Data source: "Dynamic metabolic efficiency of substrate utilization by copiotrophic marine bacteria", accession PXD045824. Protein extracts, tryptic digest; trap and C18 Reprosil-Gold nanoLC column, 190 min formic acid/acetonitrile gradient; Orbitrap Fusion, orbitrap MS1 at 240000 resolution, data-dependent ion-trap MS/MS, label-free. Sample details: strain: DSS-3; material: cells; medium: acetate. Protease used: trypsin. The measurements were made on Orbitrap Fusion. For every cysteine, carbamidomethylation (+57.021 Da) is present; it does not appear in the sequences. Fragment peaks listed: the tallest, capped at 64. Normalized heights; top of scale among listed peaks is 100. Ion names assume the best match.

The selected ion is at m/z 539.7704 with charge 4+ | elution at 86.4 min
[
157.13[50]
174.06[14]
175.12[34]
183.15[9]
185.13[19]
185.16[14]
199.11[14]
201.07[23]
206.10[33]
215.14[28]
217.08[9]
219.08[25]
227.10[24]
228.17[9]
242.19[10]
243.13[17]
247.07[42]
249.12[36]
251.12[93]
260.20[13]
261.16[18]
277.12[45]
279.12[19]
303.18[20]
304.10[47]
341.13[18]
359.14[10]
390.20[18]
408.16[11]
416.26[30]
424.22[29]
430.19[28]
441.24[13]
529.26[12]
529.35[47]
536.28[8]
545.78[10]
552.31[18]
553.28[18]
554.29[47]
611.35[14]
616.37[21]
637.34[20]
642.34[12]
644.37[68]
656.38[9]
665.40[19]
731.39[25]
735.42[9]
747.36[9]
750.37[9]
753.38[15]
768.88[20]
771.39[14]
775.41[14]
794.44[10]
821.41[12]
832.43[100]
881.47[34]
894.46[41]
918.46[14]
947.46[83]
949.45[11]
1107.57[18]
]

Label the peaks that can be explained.
261.16 y2 +NK, 424.22 y3 +Y, 552.31 y4 +K, 665.40 y5 +L, 794.44 y6 +E, 881.47 y7 +S, 441.24 y7^2+, 1107.57 y9 +PE, 554.29 y9^2+, 768.88 y13^2+, 279.12 b2 +MF, 408.16 b3 +E, 251.12 a2, 390.20 FEL internal, 430.19 KEGD internal

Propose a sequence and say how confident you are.
MFELVKEGDPESELKYNK, 0.99
Another precursor seems to contribute: MDGMDLLQR/2 at m/z 539.75, with 175.12 y1, 247.07 b2, 303.18 y2, 304.10 b3, 416.26 y3, 529.35 y4, 644.37 y5, 775.41 y6, 832.43 y7, 947.46 y8